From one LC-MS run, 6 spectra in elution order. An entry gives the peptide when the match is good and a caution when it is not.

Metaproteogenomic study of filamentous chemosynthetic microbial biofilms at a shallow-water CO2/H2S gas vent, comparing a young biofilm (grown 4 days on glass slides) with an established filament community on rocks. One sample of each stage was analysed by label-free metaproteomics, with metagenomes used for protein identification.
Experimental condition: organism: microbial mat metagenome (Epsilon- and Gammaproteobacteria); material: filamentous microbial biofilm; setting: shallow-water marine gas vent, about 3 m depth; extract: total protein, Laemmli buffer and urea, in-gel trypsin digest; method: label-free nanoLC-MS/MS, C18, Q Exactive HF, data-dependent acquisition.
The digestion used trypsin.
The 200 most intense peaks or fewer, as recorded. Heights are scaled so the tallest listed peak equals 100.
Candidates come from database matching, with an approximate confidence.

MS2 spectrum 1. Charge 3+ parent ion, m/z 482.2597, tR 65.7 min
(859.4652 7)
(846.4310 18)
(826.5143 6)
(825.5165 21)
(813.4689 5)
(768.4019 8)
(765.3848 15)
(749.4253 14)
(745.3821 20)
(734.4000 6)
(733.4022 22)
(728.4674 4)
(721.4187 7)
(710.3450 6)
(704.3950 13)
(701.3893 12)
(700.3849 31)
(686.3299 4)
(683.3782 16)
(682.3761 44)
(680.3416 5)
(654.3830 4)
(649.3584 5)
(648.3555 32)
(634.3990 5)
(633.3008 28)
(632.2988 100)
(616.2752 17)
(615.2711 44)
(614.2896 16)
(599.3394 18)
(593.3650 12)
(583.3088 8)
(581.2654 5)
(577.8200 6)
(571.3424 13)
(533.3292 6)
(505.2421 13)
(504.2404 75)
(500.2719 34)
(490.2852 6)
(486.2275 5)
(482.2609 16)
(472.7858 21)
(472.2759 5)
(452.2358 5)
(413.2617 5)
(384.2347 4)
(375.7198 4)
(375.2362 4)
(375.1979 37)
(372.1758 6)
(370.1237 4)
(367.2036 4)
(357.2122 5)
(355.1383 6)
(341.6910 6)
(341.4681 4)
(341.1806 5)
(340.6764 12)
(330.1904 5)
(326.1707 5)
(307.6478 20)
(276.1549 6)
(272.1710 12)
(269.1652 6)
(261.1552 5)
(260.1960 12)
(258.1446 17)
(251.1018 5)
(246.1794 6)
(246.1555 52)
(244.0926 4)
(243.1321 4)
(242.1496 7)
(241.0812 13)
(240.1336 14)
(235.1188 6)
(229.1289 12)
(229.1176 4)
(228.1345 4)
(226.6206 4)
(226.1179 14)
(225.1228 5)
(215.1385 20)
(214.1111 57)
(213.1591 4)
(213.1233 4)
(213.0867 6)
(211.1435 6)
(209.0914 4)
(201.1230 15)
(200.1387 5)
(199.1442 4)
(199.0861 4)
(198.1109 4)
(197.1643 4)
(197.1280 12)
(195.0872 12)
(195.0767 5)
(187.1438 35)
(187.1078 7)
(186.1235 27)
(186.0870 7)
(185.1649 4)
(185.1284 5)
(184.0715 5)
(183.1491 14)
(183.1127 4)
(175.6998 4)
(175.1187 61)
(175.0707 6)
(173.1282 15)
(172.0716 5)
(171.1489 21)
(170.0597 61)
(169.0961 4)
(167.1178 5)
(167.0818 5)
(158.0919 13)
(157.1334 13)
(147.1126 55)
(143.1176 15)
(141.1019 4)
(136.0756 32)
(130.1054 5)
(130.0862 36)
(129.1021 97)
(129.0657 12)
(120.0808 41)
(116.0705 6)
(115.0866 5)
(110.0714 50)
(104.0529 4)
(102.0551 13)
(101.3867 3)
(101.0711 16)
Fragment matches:
- 632.2988: y5
- 504.2404: y4
- 175.1187: y1
- 246.1555: y2
- 682.3761: b6-H2O
- 615.2711: y5-NH3
- 375.1979: y3
- 500.2719: b4
- 700.3849: b6
- 633.3008: y5 isotope
- 745.3821: y6
- 307.6478: y5-H2O++
- 599.3394: b5
- 846.4310: y7
- 616.2752: y5-NH3 isotope
- 258.1446: b2
- 614.2896: y5-H2O
- 101.0711: Imm-Q
- 482.2609: precursor+++
- 683.3782: b6-H2O isotope
- 240.1336: b2-H2O
- 102.0551: Imm-E
- 158.0919: y1-NH3
- 505.2421: y4 isotope
- 571.3424: a5
- 701.3893: b6 isotope
- 229.1289: y2-NH3
- 341.6910: b6-H2O++
- 372.1758: internal EEI
- 472.2759: a4
- 486.2275: y4-H2O
- 813.4689: b7
Proposed sequence: KEEIVTLQET(+27.99)AR (90%)
Intensity explained: 40%; Order not fixed by the main ion series: K1-E2, E3-I4

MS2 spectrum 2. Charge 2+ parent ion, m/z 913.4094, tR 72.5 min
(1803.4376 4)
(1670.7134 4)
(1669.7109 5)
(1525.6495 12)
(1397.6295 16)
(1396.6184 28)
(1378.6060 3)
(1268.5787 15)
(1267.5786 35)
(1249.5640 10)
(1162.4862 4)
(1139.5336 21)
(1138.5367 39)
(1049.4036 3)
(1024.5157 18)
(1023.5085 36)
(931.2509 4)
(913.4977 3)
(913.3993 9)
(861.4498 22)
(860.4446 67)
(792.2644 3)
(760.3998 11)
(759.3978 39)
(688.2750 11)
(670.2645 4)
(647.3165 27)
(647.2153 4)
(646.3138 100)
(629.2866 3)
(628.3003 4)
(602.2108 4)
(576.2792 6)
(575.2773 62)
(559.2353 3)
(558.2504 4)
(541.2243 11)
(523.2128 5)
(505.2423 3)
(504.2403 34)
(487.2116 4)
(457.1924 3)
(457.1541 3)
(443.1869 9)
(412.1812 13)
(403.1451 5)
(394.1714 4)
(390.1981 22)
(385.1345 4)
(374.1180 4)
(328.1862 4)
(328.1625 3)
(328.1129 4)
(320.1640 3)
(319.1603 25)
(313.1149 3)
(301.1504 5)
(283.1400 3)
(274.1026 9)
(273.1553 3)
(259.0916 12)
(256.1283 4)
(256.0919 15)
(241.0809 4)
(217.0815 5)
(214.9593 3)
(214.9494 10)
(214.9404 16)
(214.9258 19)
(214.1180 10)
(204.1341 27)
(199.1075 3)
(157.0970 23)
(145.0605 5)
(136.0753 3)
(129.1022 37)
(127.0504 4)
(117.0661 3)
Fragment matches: -
Proposed sequence: unknown

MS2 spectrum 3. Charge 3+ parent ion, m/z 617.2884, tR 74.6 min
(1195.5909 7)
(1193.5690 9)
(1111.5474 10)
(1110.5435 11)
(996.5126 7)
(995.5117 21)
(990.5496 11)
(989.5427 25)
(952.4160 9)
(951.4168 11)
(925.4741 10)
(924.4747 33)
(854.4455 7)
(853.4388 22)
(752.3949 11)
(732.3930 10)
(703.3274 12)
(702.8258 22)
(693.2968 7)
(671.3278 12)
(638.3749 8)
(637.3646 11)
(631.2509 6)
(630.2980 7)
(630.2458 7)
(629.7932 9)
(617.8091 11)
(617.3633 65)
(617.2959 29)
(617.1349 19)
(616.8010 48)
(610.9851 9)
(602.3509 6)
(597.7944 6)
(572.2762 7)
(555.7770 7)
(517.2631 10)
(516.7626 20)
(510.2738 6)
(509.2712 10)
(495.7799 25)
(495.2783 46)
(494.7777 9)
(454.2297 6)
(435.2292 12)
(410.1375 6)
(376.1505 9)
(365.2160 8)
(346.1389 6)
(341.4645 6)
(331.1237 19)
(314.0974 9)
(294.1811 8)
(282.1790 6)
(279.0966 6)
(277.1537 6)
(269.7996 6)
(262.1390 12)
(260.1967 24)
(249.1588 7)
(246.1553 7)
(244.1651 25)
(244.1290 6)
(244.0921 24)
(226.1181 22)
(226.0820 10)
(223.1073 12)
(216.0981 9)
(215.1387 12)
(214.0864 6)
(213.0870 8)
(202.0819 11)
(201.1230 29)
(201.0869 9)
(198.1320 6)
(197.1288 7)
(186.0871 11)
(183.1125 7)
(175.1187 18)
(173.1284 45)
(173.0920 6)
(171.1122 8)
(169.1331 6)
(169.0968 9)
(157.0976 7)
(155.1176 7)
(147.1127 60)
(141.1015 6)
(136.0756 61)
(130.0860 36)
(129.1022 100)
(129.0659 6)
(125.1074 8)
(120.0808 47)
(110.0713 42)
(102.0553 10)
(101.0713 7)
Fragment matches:
- 129.1022: y1-H2O
- 147.1127: y1
- 120.0808: Imm-F
- 173.1284: a2
- 130.0860: y1-NH3
- 924.4747: y9
- 201.1230: b2
- 226.1181: internal AAT-H2O
- 702.8258: y13++
- 853.4388: y8
- 995.5117: y10
- 331.1237: internal SNE
- 703.3274: y13++ isotope
- 752.3949: y7
- 637.3646: y6
- 1110.5435: y11
- 1111.5474: y11 isotope
- 102.0553: Imm-E
- 925.4741: y9 isotope
- 509.2712: y5
- 216.0981: internal GSA
- 365.2160: y3
- 294.1811: y2
- 555.7770: y11++
- 996.5126: y10 isotope
- 183.1125: y3++
- 854.4455: y8 isotope
- 244.1290: internal AAT
- 410.1375: internal FM(+15.99)D
- 510.2738: y5 isotope
- 454.2297: y9-NH3++
- 277.1537: y2-NH3
Proposed sequence: LSNEFM(+15.99)DAATDKGSAFK via the M+2 peak (98%)
Intensity explained: 41%; Order not fixed by the main ion series: L1-S2, N3-E4, F5-M6, G13-S14

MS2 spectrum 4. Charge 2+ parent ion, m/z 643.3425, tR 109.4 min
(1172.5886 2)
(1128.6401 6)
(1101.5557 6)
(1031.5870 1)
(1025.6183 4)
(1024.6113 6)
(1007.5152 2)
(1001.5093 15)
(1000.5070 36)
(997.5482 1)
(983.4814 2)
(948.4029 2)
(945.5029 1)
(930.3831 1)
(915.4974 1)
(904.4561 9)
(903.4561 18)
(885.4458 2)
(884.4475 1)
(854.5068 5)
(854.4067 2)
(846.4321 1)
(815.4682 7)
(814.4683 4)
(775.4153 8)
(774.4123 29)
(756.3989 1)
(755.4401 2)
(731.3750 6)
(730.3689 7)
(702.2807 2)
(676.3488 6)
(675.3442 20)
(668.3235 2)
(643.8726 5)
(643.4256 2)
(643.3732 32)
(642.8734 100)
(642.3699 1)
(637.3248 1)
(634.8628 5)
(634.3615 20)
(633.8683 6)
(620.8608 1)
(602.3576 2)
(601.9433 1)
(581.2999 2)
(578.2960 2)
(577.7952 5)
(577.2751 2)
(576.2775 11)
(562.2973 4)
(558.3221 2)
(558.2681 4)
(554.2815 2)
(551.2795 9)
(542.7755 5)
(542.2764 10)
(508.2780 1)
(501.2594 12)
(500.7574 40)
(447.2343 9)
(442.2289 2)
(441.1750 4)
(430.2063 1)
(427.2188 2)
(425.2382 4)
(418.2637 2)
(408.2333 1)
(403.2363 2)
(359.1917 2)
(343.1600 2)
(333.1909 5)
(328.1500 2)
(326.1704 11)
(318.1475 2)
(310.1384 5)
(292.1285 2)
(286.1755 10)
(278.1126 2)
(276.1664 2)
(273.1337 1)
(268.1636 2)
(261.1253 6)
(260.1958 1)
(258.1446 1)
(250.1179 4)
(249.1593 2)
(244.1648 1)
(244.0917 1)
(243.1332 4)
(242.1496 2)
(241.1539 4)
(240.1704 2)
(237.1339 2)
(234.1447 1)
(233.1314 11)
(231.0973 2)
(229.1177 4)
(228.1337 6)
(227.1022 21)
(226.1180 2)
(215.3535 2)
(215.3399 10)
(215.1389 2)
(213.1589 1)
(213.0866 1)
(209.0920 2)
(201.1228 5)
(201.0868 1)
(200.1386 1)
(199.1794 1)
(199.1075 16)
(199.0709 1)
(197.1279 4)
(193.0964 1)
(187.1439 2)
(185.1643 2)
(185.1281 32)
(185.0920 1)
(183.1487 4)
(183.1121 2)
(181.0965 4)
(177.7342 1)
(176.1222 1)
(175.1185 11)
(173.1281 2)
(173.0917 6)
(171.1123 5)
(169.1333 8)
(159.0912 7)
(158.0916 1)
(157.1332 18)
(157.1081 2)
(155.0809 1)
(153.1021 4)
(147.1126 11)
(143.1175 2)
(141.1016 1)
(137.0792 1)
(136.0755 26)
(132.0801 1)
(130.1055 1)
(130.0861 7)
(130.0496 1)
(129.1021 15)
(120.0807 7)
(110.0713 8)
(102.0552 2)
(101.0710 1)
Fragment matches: -
Proposed sequence: unidentified

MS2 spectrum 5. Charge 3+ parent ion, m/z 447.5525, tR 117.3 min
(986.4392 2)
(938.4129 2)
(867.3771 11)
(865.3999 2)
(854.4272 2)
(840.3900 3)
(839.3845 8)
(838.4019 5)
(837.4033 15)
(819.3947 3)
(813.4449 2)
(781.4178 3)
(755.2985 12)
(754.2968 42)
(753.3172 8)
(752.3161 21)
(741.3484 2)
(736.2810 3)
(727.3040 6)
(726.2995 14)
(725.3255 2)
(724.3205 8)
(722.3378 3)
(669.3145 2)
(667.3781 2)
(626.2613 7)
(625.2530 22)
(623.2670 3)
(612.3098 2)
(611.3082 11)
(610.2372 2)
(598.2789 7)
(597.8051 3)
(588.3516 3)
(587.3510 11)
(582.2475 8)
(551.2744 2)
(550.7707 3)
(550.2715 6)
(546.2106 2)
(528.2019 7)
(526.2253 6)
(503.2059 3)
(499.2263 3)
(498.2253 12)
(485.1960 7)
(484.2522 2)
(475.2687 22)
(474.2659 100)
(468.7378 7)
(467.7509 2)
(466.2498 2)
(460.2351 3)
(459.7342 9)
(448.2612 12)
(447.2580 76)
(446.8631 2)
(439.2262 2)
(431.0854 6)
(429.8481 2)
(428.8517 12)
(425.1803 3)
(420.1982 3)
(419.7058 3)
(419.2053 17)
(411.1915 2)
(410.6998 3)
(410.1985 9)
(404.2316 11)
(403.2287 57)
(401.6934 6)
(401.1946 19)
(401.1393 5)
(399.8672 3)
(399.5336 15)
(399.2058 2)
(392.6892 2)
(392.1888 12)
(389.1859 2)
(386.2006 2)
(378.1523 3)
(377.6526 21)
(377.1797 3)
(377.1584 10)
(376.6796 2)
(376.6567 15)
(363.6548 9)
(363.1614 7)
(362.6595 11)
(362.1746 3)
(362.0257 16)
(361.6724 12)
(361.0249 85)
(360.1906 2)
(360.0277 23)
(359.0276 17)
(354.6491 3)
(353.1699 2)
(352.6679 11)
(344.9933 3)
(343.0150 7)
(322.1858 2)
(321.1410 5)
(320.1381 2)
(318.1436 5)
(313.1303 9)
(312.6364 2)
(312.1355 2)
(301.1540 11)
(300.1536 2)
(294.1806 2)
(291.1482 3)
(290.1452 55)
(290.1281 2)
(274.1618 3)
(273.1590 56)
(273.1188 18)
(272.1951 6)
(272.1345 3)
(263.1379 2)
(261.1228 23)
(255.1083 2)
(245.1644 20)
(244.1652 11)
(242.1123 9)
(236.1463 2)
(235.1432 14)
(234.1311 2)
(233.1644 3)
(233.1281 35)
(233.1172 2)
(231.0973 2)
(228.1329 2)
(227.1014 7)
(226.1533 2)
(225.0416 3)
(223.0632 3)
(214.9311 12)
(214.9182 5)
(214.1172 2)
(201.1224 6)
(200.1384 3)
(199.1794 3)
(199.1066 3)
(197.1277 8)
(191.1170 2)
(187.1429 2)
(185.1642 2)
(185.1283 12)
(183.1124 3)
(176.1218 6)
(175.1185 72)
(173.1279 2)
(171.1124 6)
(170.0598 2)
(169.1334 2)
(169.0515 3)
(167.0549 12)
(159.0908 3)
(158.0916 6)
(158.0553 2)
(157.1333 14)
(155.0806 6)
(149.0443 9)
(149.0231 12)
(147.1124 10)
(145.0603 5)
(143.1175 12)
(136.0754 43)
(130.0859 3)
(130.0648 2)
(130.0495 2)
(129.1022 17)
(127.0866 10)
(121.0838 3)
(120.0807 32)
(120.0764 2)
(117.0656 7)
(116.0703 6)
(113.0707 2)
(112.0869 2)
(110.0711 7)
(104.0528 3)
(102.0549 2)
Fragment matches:
- 474.2659: y4
- 175.1185: y1
- 403.2287: y3
- 290.1452: y2
- 136.0754: Imm-Y
- 754.2968: b7
- 475.2687: y4 isotope
- 273.1188: y2-NH3
- 419.2053: y7++
- 837.4033: y7
- 399.5336: y10+++
- 726.2995: a7
- 361.6724: y6-H2O++
- 755.2985: b7 isotope
- 587.3510: y5
- 404.2316: y3 isotope
- 867.3771: b8
- 242.1123: b3
- 459.7342: y8-H2O++
- 410.1985: y7-H2O++
- 839.3845: a8
- 468.7378: y8++
- 117.0656: a2
- 158.0916: y1-NH3
- 550.2715: y9++
- 176.1218: y1 isotope
- 727.3040: a7 isotope
- 145.0603: b2
- 318.1436: internal GPY
- 838.4019: y7 isotope
- 840.3900: a8 isotope
- 550.7707: y9++ isotope
- 722.3378: y6-H2O
- 399.8672: y10+++ isotope
- 819.3947: y7-H2O
- 410.6998: y7-H2O++ isotope
- 272.1345: y2-H2O
- 362.1746: y6-H2O++ isotope
- 460.2351: y8-H2O++ isotope
- 419.7058: y7++ isotope
- 291.1482: y2 isotope
- 588.3516: y5 isotope
- 736.2810: b7-H2O
- 386.2006: y3-NH3
- 360.1906: internal PYV
- 112.0869: Imm-R-NH3
- 938.4129: b9
- 300.1536: internal AID
- 294.1806: y5++
- 551.2744: y9++ 2nd isotope
- 214.1172: a3
Proposed sequence: SGPYVPEIAIDR with an aluminium ion in place of three protons (+23.958 Da); the site is not settled (90%)

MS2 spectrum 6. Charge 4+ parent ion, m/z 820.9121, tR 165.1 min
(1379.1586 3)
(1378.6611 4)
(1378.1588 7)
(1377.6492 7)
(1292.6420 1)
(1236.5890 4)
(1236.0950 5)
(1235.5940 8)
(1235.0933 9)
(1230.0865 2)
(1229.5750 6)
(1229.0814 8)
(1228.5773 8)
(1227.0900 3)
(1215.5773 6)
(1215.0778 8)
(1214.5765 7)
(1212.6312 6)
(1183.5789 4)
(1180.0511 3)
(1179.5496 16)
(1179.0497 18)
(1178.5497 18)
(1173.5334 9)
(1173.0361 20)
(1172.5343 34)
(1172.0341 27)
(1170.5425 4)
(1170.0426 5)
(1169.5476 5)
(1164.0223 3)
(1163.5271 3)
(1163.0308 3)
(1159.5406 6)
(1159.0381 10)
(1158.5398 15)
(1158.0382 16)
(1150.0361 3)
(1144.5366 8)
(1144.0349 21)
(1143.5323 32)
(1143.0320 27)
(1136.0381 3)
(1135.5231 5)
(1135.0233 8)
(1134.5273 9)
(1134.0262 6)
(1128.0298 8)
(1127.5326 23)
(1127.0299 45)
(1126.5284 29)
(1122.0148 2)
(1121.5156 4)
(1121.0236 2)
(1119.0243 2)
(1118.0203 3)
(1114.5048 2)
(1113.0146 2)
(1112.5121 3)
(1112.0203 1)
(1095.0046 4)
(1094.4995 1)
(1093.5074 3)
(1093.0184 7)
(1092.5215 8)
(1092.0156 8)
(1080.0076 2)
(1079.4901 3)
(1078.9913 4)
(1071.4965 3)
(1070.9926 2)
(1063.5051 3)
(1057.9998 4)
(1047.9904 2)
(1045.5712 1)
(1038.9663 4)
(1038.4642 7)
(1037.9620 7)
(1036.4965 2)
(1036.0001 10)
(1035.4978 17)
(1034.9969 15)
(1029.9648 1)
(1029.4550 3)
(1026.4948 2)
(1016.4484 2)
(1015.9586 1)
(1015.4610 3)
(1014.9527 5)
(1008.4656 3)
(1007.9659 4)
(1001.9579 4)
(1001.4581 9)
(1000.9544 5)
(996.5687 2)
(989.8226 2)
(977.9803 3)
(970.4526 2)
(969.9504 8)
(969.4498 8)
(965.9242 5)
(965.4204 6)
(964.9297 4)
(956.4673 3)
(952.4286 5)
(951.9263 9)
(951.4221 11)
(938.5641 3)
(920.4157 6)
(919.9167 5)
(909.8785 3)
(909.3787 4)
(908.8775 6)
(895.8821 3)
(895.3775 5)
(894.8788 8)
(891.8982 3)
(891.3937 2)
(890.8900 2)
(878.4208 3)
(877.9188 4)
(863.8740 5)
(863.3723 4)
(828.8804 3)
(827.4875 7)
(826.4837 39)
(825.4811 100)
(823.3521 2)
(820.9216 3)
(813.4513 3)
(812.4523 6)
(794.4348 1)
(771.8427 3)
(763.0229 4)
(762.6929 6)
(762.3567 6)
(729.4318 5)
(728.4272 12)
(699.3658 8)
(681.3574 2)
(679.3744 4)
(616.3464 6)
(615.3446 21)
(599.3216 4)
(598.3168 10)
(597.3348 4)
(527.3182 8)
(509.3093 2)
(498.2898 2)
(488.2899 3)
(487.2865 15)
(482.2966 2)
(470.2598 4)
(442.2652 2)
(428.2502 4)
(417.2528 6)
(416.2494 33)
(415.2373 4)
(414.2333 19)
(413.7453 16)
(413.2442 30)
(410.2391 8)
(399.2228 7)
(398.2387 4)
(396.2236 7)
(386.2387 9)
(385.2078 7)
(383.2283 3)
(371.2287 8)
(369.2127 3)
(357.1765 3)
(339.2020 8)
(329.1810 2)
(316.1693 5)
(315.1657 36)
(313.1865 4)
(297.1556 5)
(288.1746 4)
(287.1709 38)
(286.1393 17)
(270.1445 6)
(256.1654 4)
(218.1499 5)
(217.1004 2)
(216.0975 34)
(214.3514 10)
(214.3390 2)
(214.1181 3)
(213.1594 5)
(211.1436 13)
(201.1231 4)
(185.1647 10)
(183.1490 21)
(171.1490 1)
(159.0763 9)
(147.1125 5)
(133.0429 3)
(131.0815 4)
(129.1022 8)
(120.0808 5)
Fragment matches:
- 825.4811: y8
- 826.4837: y8 isotope
- 287.1709: a4
- 315.1657: b4
- 216.0975: b3
- 416.2494: y4
- 1143.5323: y21++ isotope
- 413.2442: y8++
- 1143.0320: y21++
- 615.3446: y6
- 1144.0349: y21++ 2nd isotope
- 183.1490: internal PI-CO
- 414.2333: b5
- 1178.5497: y22++
- 1179.0497: y22++ isotope
- 286.1393: internal IGD
- 413.7453: y8++ isotope
- 1179.5496: y22++ 2nd isotope
- 487.2865: y5
- 211.1436: internal PI
- 728.4272: y7
- 185.1647: internal VI-CO
- 598.3168: y6-NH3
- 1235.0933: y23++
- 159.0763: b2
- 386.2387: a5
- 1134.5273: y21-H2O++ isotope
- 129.1022: y1-H2O
- 410.2391: internal PIQA
- 699.3658: b8
- 339.2020: internal PIQ
- 1135.0233: y21-H2O++ 2nd isotope
- 1235.5940: y23++ isotope
- 527.3182: b6
- 1144.5366: y21++ 3rd isotope
- 399.2228: y4-NH3
- 1037.9620: y19++
- 1378.1588: y26++ isotope
- 396.2236: b5-H2O
- 1038.4642: y19++ isotope
- 827.4875: y8 2nd isotope
- 385.2078: internal VIGD
- 1377.6492: y26++
- 270.1445: internal APT
- 1134.0262: y21-H2O++
- 417.2528: y4 isotope
- 812.4523: b9
- 1212.6312: y12
- 616.3464: y6 isotope
- 1170.0426: y22-H2O++ isotope
- 316.1693: b4 isotope
- 213.1594: internal VI
- 218.1499: y2
- 1236.0950: y23++ 2nd isotope
- 297.1556: b4-H2O
- 120.0808: Imm-F
- 1169.5476: y22-H2O++
- 729.4318: y7 isotope
- 1135.5231: y21-H2O++ 3rd isotope
- 147.1125: y1
- 1378.6611: y26++ 2nd isotope
- 597.3348: y6-H2O
- 415.2373: b5 isotope
- 398.2387: y4-H2O
- 1038.9663: y19++ 2nd isotope
- 1170.5425: y22-H2O++ 2nd isotope
- 201.1231: y2-NH3
- 313.1865: internal IQA
- 470.2598: y5-NH3
- 131.0815: a2
- 256.1654: internal GVV
- 288.1746: a4 isotope
- 599.3216: y6-NH3 isotope
- 1236.5890: y23++ 3rd isotope
- 1180.0511: y22++ 3rd isotope
- 813.4513: b9 isotope
- 214.1181: internal GGV
- 488.2899: y5 isotope
- 938.5641: y9
- 133.0429: Imm-C(cam)
- 891.8982: y17++ 2nd isotope
- 1379.1586: y26++ 3rd isotope
- 1029.4550: y19-NH3++
- 217.1004: b3 isotope
- 996.5687: b11
- 890.8900: y17++
- 509.3093: b6-H2O
- 681.3574: b8-H2O
- 891.3937: y17++ isotope
- 1029.9648: y19-NH3++ isotope
- 794.4348: b9-H2O
Proposed sequence: TGGVVIGDIIAPIFFNTAEDGGC(+57.02)IPIQAPTAK plus a calcium ion in place of two protons (+37.947 Da), site not determined (90%)